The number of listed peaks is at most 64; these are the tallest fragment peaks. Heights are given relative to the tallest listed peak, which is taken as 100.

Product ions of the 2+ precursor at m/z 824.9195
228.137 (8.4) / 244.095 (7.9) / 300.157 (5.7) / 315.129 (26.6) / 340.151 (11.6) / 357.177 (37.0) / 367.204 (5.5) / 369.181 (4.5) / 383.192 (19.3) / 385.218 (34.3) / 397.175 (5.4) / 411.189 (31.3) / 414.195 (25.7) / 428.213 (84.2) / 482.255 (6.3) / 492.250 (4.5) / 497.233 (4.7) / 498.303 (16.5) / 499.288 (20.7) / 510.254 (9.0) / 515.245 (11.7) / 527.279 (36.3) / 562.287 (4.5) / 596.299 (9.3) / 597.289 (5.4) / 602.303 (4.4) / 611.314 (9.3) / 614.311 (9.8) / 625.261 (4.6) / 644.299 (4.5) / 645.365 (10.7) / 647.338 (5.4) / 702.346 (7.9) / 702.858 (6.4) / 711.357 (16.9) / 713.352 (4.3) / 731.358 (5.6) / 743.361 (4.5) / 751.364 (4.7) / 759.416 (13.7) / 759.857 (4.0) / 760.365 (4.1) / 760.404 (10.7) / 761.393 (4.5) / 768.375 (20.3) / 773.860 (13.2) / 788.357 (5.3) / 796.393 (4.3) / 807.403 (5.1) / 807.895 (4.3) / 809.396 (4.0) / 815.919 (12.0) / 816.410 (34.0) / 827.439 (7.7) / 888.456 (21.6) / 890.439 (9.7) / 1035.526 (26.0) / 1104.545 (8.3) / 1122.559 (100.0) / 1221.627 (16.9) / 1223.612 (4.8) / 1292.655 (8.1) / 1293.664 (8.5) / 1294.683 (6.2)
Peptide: LNEAVSFENFLHTK, near certain, 99%
Elemental formula: C75H113N19O23 | Monoisotopic mass: 1647.8257 Da | Share of listed intensity explained: 82% | Backbone bonds with an ion: 11 of 13 | Observed mass: 1647.824 Da | Residues the ladder does not order: H12-K14
Fragment ions: 228.14 b2; 244.10 int(NE); 300.16 int(EAV); 315.13 int(NEA); 340.15 b3-17; 357.18 b3; 367.20 y3-18; 385.22 y3; 411.19 b4-17; 414.20 int(NEAV); 428.21 b4; 498.30 y4; 499.29 a5; 510.25 b5-17; 527.28 b5; 596.30 b6-18; 597.29 b6-17; 602.30 y10-18^2; 611.31 y10^2; 614.31 b6; 645.37 y5; 702.35 y12-18^2; 711.36 y12^2; 743.36 b7-18; 759.42 y6; 759.86 y13-17^2; 760.37 y13-17^2 13C; 761.39 b7; 768.38 y13^2; 815.92 parent-18^2; 816.41 parent-17^2; 888.46 y7; 890.44 b8; 1035.53 y8; 1104.55 y9-18; 1122.56 y9; 1221.63 y10; 1292.66 y11; 1293.66 y11 13C

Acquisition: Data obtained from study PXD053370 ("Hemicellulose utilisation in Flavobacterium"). The sample was prepared from Flavobacterium sp. F52. Conditions of this sample: material: whole cells; medium: minimal A medium with glucose. The digesting enzyme was trypsin. MS instrument: Orbitrap Fusion.